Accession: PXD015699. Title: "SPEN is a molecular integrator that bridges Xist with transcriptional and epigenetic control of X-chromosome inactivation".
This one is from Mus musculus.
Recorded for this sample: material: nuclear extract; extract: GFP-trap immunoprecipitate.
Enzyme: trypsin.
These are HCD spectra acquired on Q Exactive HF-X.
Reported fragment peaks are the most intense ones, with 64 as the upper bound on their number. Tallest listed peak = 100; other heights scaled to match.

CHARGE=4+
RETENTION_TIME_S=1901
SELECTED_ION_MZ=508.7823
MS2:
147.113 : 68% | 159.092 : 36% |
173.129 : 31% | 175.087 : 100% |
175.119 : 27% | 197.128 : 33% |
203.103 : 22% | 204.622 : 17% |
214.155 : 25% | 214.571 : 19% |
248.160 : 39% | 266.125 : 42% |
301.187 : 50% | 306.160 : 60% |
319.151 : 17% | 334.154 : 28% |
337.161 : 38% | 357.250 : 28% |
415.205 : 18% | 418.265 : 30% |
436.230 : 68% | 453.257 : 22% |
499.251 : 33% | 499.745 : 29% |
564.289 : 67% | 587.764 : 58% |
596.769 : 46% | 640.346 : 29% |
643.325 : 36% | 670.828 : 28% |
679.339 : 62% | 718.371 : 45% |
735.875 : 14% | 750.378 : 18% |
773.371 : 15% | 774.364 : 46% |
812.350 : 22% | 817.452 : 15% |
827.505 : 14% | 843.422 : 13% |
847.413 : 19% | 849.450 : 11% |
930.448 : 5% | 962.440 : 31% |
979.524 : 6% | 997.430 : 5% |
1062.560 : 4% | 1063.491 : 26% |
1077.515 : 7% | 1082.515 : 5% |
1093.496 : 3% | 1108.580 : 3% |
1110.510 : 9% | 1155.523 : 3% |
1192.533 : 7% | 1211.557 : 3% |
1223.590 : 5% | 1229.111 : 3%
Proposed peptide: IIREESDSFKENVKPIK (90%)
Modifications: none; Precursor error: +0.0 ppm; Intensity explained: 11%; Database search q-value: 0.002; Species: Mus musculus; Observed mass: 2031.100 Da; Order taken from the database: I2-D7, E11-K14, P15-I16
Assigned peaks:
m/z 147.113: y1
m/z 640.346: y16^3+
m/z 357.250: y3
m/z 827.505: y7
m/z 843.422: b7
m/z 1077.515: b9
m/z 930.448: b8
Probably mixed in: FWETDESSKDGPK [z=3] - y3 301.187, b2 334.154, y7 718.371, y8 847.413, y9 962.440, y10 1063.491, y11 1192.533